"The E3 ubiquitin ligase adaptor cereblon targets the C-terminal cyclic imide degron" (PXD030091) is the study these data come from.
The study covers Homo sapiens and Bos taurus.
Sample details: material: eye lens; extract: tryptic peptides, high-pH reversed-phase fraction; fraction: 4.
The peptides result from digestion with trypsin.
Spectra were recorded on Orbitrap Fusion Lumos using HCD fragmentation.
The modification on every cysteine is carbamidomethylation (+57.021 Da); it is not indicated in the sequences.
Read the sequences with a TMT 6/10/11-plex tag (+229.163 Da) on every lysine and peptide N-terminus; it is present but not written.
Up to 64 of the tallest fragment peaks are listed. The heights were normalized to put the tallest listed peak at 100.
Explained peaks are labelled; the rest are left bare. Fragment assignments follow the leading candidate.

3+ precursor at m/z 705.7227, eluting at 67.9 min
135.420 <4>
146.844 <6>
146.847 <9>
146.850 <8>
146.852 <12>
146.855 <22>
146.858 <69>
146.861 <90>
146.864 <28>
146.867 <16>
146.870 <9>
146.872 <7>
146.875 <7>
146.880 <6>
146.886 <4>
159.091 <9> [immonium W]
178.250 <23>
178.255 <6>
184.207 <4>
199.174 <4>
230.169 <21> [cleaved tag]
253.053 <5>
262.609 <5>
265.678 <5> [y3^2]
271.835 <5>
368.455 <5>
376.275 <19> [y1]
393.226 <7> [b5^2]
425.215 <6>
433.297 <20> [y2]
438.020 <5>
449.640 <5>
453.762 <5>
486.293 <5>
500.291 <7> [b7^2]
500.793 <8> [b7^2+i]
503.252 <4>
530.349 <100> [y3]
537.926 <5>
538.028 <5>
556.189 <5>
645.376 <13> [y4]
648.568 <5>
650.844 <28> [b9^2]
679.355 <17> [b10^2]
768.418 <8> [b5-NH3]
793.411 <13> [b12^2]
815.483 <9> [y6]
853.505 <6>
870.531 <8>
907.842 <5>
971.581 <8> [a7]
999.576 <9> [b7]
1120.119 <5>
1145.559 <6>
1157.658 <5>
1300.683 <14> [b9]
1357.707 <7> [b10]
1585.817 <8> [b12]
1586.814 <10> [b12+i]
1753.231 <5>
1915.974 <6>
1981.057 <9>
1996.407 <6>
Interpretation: NRPTSITWDGLDPGK
Confidence: 99%
Modified residues: only the fixed ones | Theoretical neutral mass: 2114.1526 Da | Error: -3.0 ppm | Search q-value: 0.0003 | Protein: Phosphatidylethanolamine-binding protein 1 (PEBP1, P13696) | Residues: 48-62